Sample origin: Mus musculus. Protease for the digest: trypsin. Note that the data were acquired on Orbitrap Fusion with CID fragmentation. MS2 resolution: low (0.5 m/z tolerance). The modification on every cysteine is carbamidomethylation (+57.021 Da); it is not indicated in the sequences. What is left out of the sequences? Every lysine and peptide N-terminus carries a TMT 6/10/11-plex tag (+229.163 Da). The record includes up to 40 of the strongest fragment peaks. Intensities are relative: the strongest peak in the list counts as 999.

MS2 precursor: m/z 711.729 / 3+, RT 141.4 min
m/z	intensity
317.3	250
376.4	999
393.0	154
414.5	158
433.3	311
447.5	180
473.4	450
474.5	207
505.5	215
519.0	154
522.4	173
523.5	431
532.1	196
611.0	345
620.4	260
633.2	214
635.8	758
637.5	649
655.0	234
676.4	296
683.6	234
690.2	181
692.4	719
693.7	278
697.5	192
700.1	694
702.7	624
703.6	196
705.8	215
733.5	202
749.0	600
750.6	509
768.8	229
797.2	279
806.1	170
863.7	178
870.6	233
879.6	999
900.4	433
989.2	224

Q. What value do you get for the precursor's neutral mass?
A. It comes to 2132.165 Da, via (m/z − 1.00728) × 3.

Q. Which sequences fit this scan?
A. SPPQEQINM(ox)LLNFK, high, 99%

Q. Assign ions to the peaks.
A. {"y1": 376.4, "y2": 523.5, "y3": 637.5, "y4": 750.6, "y5": 863.7, "b1": 317.3, "b9^2+": 635.8, "b10^2+": 692.4, "b11^2+": 749.0, "b12^2+": 806.1, "b13^2+": 879.6, "y4-NH3": 733.5, "b12-H2O^2+": 797.2, "b13-H2O^2+": 870.6, "y2-H2O or b7^2+": 505.5, "y9^2+ or b10-H2O^2+": 683.6}